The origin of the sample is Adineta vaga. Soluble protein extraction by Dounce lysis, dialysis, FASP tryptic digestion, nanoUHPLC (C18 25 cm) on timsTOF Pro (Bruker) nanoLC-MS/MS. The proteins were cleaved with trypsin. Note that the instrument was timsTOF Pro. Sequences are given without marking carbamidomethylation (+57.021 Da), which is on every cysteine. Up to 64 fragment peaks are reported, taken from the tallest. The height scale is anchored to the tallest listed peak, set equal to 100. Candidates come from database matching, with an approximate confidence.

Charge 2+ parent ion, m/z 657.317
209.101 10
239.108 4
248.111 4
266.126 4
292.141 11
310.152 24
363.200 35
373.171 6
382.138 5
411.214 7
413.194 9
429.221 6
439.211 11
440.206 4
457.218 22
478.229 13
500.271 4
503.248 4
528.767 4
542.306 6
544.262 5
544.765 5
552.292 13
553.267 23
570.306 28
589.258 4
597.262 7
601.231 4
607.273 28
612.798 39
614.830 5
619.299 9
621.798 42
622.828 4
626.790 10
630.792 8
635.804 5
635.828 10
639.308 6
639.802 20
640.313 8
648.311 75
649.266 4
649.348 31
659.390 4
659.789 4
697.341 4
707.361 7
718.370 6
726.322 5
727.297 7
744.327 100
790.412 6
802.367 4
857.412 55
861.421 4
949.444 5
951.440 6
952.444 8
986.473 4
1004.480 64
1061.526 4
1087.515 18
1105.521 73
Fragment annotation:
b2: 209.101
b3-H2O: 292.141
b3: 310.152
y3: 363.200
internal HED: 382.138
a4: 429.221
b4-H2O: 439.211
b4: 457.218
y4: 478.229
a5: 542.306
y9-H2O^2: 544.262
y9-NH3^2: 544.765
b5-H2O: 552.292
y9^2: 553.267
b5: 570.306
y5-H2O: 589.258
y5: 607.273
y10-H2O^2: 612.798
y10^2: 621.798
precursor-H2O^2: 648.311
b6: 707.361
y6-H2O: 726.322
y6-NH3: 727.297
y6: 744.327
y7: 857.412
b8: 951.440
y8-H2O: 986.473
y8: 1004.480
y9-H2O: 1087.515
y9: 1105.521
Candidate peptides:
  AHTFIHEDTSR: 99%
Modified residues: none
Molecular formula: C56H84N18O19
Matched intensity: 77%
Bond coverage: 8 of 10
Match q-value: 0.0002
Precursor neutral mass: 1312.619 Da
Residues the ladder does not order: T9-R11